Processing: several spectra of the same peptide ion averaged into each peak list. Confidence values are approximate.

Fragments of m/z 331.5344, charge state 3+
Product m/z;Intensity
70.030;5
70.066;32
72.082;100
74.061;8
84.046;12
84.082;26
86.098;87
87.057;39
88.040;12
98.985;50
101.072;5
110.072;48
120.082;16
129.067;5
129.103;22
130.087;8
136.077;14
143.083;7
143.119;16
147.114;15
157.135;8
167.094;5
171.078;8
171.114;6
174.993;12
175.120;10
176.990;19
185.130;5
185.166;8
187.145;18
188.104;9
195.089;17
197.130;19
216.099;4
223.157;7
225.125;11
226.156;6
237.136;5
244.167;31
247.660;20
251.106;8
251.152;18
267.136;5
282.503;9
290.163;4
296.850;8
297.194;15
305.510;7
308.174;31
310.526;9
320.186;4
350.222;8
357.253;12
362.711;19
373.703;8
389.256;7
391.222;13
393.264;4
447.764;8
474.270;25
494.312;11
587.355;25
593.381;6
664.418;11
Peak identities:
y1 147.114
y1(2+) 74.061
y2 244.167
y3 357.253
y4 494.312
y4(2+) 247.660
y5 593.381
y5(2+) 297.194
y6 664.418
y7(2+) 389.256
b2 216.099
y1-18 129.103
y1-17 130.087
y2-18 226.156
a1 87.057
a2 188.104
AV-28 internal 143.119
LA-28 internal 157.135
AV internal 171.114
LA internal 185.130
HL-28 internal 223.157
VH internal 237.136
HL internal 251.152
AVH internal 308.174
VHL internal 350.222
P immonium 70.066
V immonium 72.082
K-17 immonium 84.082
L/I immonium 86.098
H immonium 110.072
Best hit: NTLAVHLPK - 99%
Elemental formula: C45H77N13O12
Matched intensity: 60%
Cleavages seen: 7 of 8
From protein: Ribosomal RNA dihydrouridine synthase (rdsA, P37631)
Position in protein: 281-289
Protein's organism: Escherichia coli

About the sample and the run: Biological source: Escherichia coli. Peptide fragmentation: HCD.